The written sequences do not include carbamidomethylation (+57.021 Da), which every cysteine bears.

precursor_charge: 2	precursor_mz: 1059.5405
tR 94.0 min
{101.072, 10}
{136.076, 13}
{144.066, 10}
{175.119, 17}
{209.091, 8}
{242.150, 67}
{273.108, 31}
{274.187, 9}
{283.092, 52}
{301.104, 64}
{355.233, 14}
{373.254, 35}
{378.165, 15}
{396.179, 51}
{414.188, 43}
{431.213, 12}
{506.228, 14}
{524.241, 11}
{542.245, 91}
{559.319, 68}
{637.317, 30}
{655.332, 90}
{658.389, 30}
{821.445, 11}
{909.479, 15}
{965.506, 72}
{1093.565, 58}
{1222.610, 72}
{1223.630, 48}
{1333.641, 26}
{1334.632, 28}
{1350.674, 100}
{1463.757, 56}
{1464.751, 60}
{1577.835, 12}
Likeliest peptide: [+42.0106]-EELQLLQEQGSYVGEVVR
Chance of being right: 80%
Precursor neutral mass: 2117.066 Da
Peak identities: 101.07 -> Q immonium; 136.08 -> Y immonium; 144.07 -> a1; 175.12 -> y1; 242.15 -> int LQ; 273.11 -> a2; 274.19 -> y2; 283.09 -> b2-H2O; 301.10 -> b2; 355.23 -> int LQL; 373.25 -> y3; 396.18 -> b3-H2O; 414.19 -> b3; 524.24 -> b4-H2O; 542.25 -> b4; 559.32 -> y5; 637.32 -> b5-H2O; 655.33 -> b5; 658.39 -> y6; 821.45 -> y7; 965.51 -> y9; 1093.57 -> y10; 1222.61 -> y11; 1333.64 -> y12-NH3; 1350.67 -> y12; 1463.76 -> y13; 1464.75 -> y13 isotope

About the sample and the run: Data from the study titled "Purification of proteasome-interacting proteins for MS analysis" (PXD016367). The sample material stems from Homo sapiens. Recorded for this sample: strain: HCT116; material: cells; genotype: PSMD6-EGFP-3xFLAG knock-in (homozygous); treatment: formaldehyde cross-linking 0.2%; extract: anti-FLAG pull-down, FLAG peptide elution. The enzyme used for digestion was trypsin. Acquired on Q Exactive with HCD.